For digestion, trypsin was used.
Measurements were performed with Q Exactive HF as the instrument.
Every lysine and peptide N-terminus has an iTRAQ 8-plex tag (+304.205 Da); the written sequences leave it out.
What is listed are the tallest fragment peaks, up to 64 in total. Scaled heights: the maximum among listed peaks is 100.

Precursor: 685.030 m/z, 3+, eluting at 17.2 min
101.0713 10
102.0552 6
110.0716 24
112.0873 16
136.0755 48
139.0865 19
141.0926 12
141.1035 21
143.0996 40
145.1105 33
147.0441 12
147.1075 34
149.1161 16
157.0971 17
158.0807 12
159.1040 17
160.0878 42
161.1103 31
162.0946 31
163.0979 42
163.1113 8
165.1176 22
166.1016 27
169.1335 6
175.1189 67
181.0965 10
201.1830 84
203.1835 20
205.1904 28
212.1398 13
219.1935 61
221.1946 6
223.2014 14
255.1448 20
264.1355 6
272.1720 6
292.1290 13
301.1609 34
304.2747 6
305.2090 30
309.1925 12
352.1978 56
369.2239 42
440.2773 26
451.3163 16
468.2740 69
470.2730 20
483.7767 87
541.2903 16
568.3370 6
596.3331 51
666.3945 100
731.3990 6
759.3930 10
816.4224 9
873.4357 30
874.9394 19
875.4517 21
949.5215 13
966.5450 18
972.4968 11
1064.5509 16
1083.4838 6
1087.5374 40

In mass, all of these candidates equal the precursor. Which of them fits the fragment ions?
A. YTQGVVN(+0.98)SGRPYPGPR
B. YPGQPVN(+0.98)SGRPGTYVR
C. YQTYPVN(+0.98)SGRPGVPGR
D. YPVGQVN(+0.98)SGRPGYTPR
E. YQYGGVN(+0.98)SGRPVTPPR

(E)

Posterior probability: 99%
Identified fragments: imm Q (101.0713); imm R-NH3 (112.0873); imm Y (136.0755); internal GV (157.0971); y1 (175.1189); y2-NH3 (255.1448); internal QY-CO (264.1355); y2 (272.1720); internal QY (292.1290); internal SGR (301.1609); y3-NH3 (352.1978); y3 (369.2239); a1 (440.2773); b1 (468.2740); y4 (470.2730); y9++ (483.7767); y10++ (541.2903); a2 (568.3370); b2 (596.3331); y6 (666.3945); a3 (731.3990); b3 (759.3930); b4 (816.4224); b5 (873.4357); y9-NH3 (949.5215); y9 (966.5450); b6 (972.4968); y10-NH3 (1064.5509); b7 (1087.5374)